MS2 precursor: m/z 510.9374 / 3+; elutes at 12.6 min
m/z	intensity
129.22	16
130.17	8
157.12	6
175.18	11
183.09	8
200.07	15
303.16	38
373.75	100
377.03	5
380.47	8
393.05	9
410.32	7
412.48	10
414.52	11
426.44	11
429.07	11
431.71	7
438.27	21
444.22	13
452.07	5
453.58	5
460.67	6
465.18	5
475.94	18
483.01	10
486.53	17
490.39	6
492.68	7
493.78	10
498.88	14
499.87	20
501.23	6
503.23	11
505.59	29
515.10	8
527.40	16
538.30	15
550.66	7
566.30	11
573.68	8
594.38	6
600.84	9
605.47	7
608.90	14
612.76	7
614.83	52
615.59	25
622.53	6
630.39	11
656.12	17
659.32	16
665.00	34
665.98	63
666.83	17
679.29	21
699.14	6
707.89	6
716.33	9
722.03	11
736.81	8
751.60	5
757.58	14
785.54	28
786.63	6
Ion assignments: y1 +R 175.18, y2 +Q 303.16, y4 +AE 503.23, y6²⁺ +SR 373.75, y7²⁺ +E 438.27, y10²⁺ +VLE 608.90, b4 527.40, b6 +EE 785.54, b6²⁺ 393.05, b8²⁺ +SR 515.10, b10²⁺ +AE 614.83, b11²⁺ +Q 679.29, y1-H2O 157.12, y5 or y11²⁺ 659.32, b6+i 786.63
Top candidate: [Carbamidomethyl]-RTVLEESRAEQR
Posterior probability: 35%
Measured neutral mass: 1529.790 Da

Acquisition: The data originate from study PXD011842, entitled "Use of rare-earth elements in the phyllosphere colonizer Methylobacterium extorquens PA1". Sample: Methylorubrum extorquens PA1. The sample: strain: PA1; material: bacterial cells. Digestion protease: trypsin. Instrument = Orbitrap Fusion; fragmentation = HCD. The fragment scans are low resolution (about ±0.5 m/z).